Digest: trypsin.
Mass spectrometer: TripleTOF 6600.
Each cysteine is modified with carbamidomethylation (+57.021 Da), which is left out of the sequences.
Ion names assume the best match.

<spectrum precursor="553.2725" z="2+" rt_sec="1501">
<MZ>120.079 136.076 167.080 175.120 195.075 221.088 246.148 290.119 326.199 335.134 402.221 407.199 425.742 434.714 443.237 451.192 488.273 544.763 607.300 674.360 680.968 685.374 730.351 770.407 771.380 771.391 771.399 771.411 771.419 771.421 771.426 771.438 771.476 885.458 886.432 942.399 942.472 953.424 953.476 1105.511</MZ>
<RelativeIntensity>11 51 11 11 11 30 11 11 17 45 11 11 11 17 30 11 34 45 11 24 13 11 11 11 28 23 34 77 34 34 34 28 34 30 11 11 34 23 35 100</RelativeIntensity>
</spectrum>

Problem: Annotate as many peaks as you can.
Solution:
136.076,Y immonium
335.134,b3
544.763,parent-NH3++
942.472,y8
488.273,y4
771.419,y6
885.458,y7
221.088,b2
443.237,y7++
674.360,y5
434.714,y7-NH3++
175.120,y1
246.148,y2

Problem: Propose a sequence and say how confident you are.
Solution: YGNPWEIAR (0.99)

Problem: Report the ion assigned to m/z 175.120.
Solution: At m/z 175.120: y1, corresponding to the last residue (R), charge 1+.

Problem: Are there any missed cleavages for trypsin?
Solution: No, none.

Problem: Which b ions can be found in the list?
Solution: b2 and b3.